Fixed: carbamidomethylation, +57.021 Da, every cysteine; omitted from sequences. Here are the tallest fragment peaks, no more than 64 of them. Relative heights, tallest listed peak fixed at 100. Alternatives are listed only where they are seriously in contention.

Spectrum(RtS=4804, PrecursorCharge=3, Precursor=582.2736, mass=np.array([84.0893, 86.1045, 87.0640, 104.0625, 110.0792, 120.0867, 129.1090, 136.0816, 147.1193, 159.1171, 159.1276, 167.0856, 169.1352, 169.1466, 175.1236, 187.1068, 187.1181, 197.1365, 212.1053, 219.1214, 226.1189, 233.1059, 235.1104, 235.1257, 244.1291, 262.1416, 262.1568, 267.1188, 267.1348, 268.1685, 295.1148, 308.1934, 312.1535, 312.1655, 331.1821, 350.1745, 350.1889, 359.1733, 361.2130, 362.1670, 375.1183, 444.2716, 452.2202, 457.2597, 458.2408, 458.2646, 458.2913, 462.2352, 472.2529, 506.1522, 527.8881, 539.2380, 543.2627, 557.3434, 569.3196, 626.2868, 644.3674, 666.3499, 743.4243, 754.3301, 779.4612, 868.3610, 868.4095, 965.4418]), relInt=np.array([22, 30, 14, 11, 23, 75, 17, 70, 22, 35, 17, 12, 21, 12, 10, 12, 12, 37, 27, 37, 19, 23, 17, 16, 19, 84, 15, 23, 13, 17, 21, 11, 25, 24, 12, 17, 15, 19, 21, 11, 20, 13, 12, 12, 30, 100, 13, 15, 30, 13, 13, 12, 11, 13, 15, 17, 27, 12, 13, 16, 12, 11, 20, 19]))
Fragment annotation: 159.1171 a2, 187.1068 b2, 244.1291 y2-H2O, 262.1416 y2, 312.1535 int PVD, 350.1745 b3, 361.2130 y3, 375.1183 int GDSD, 458.2646 y4, 557.3434 y5, 644.3674 y6, 743.4243 y7
Best match: SVYMGDSDFVSVPVDK, 0.75; SVYM[+15.9949]GDADFVSVPVDK, 0.15
Another sequence also explains some of the peaks.
Neutral mass: 1743.799 Da

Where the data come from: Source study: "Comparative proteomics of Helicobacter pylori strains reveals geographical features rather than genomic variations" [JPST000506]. Digestion enzyme: trypsin.